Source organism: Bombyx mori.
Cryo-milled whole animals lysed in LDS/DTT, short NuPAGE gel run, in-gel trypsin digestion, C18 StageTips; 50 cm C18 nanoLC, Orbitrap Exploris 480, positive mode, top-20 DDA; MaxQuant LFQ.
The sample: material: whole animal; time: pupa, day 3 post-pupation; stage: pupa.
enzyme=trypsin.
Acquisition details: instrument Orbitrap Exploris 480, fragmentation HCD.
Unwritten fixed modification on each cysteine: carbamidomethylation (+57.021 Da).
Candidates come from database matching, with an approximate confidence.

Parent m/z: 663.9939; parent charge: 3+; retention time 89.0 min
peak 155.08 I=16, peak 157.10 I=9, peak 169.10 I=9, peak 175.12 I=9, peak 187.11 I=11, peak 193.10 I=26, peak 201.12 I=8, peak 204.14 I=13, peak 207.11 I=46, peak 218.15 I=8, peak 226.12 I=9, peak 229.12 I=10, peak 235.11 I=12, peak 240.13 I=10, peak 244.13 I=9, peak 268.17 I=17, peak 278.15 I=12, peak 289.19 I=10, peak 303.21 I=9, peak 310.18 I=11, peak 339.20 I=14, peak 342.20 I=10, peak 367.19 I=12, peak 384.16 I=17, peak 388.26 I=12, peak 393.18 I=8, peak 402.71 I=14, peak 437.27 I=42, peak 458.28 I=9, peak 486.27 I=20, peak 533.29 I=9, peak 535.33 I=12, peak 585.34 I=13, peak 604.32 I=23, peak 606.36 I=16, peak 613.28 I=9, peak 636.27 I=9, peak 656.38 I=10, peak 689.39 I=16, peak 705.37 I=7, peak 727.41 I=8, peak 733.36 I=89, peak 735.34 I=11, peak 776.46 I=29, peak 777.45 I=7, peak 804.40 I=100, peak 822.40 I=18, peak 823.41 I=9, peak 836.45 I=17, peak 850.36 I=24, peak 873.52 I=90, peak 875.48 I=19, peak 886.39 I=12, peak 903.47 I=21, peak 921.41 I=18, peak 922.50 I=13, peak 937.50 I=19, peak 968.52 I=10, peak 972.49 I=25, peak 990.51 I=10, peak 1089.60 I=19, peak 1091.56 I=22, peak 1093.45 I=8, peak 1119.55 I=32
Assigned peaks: 278.15 y2 +MK | 393.18 y3 +D | 636.27 y5 +QD | 735.34 y6 +V | 850.36 y7 +D | 921.41 y8 +A | 384.16 b3 +GYY | 922.50 b8 | 705.37 b6-NH3 | 733.36 b13-NH3²⁺ | 193.10 a2
Peptide candidates:
#1 GYYIKPTVFADVQDDMK (0.99)
Precursor error: +2.3 ppm; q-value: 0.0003; Source protein: Mitochondrial aldehyde dehydrogenase (692889, Q2F5Y9); Residues: 365-381; Taxon: Bombyx mori
Likely also present: RQTFAEAVSEPGLAFVAAK (3+, m/z 664.69): 218.15 y2 | 289.19 y3 | 388.26 y4 | 533.29 b4 | 535.33 y5 | 604.32 b5 | 606.36 y6 | 804.40 b7 | 873.52 y9 | 903.47 b8 | 990.51 b9 | 1089.60 y11 | 1119.55 b10